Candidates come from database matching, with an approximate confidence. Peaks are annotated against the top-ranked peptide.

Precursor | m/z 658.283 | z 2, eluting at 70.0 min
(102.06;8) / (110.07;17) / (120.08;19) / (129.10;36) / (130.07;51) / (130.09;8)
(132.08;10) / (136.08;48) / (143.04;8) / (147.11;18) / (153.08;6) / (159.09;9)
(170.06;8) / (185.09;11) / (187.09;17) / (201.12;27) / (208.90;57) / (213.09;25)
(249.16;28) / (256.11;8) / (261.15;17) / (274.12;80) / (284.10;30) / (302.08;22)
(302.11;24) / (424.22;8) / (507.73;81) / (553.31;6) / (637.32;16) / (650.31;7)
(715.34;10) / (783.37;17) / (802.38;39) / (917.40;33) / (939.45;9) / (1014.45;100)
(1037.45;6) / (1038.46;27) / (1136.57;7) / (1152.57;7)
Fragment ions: 147.11 [y(1)]; 261.15 [y(3)]; 424.22 [y(4)]; 715.34 [y(7)]; 802.38 [y(8)]; 917.40 [y(9)]; 1014.45 [y(10)]; 507.73 [y(10)^2]; 302.11 [b(2)]; 129.10 [y(1)-18]; 130.09 [y(1)-17]; 284.10 [b(2)-18]; 274.12 [a(2)]; 185.09 [internal PD-28]; 213.09 [internal PD]; 120.08 [Imm-F]; 136.08 [Imm-Y]; 159.09 [Imm-W]
Leading candidate: DWPDSGSFYGGK - firm
Mods: none
Elemental formula: C60H78N14O20
Calculated mass: 1314.5517 Da
Explained intensity: 62%
Backbone bonds with an ion: 7 of 11
Neutral mass: 1314.551 Da
Order not shown by the fragments: D1-W2, G6-F8

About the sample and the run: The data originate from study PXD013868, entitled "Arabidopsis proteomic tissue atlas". Taxon: Arabidopsis thaliana. Recorded for this sample: strain: Columbia-0; genotype: wild type. Cleaved with trypsin. The instrument was Q Exactive HF, and the fragmentation method was HCD.